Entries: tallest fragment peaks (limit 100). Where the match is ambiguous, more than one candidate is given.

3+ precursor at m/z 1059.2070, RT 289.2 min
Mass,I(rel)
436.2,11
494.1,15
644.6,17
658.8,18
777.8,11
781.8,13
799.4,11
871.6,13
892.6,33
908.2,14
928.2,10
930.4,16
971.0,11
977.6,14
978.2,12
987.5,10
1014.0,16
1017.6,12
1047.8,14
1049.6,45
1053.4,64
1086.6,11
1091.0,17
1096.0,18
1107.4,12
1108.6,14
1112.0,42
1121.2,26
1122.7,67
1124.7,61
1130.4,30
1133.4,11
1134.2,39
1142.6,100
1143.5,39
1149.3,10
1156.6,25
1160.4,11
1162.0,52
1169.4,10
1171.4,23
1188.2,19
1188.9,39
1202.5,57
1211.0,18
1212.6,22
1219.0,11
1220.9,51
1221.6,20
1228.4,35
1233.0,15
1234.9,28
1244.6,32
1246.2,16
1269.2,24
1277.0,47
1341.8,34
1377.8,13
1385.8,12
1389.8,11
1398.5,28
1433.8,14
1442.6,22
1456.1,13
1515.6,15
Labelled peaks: y8 (892.6), y17++ (930.4), y20++ +FQI (1124.7), y21++ +E (1188.9), b7 (799.4), b11++ (658.8), b20++ (1142.6), b21++ +G (1171.4), b22++ +V (1220.9), b23++ +L (1277.0), b24++ +E (1341.8), b25++ +L (1398.5), b27++ +SF (1515.6), y18-H2O++ (978.2), y18++ or y9-H2O (987.5), precursor-H2O+++ (1053.4)
Likeliest peptide: AKNEENIEFQIPSDVVEDLLGVLELSFK
Conf.: 90%
Alternatives: n/a
Modified residues: none
Formula: C143H227N33O48
Theoretical neutral mass: 3174.6336 Da
Precursor error: -10.8 ppm
Protein's organism: Desulfococcus multivorans
Neutral mass: 3174.599 Da
Residues whose order the peaks leave open: A1-I7, F9-I11, P12-L20, S26-F27

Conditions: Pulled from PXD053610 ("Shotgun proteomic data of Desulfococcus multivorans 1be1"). The sample was sourced from Desulfococcus multivorans DSM 2059. Proteogenomic study of how Desulfobacteraceae sulfate-reducing bacteria achieve nutritional versatility. Desulfococcus multivorans 1be1 was grown on many single substrates (17 conditions), and whole-cell soluble proteomes from three biological replicates per substrate were profiled by shotgun LC-MS/MS to find substrate-specific and constitutive proteins. Sample details: strain: 1be1 (DSM 2059); material: cells; extract: whole-cell lysate, tryptic digest (soluble proteins, shotgun). Proteolytic enzyme: trypsin. Spectrometer: Bruker Daltonics amaZon series. The fragment scans are low resolution (about ±0.5 m/z).